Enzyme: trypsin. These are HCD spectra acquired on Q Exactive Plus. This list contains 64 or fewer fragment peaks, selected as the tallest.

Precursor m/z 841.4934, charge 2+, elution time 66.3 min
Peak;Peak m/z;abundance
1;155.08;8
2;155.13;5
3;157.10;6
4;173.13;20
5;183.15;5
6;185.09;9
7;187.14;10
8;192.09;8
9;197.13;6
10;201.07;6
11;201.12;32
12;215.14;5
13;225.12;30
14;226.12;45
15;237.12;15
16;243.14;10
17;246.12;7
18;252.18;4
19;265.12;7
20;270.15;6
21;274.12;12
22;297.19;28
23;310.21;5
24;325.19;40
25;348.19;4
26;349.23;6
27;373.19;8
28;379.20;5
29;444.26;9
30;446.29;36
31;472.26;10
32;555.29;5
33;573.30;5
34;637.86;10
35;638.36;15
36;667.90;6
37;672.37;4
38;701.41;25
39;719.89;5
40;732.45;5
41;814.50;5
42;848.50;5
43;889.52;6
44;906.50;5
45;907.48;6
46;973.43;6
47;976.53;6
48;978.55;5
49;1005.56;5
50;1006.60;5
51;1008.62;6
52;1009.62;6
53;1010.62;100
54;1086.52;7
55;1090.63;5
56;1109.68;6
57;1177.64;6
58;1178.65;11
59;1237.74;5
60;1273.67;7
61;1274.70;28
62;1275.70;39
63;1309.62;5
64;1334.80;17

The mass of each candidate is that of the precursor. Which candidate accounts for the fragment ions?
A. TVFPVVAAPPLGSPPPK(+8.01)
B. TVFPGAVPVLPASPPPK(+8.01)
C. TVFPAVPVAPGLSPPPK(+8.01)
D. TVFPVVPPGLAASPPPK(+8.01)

It's B: TVFPGAVPVLPASPPPK(+8.01). Matched b and y ions stand at 9 for A, 15 for B, 9 for C and 9 for D.

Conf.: high, 99%
Identified fragments: y1 155.13; a2 173.13; b2 201.12; int. PGA 226.12; y2 252.18; int. PVL 310.21; int. PGAV 325.19; b3 348.19; y3 349.23; int. FPGA 373.19; int. SPPP 379.20; y4 446.29; b6-H2O 555.29; b6 573.30; y14 2+ 667.90; b7 672.37; y7 701.41; y8 814.50; y10 1010.62; y11 1109.68; y13 1237.74; y14 1334.80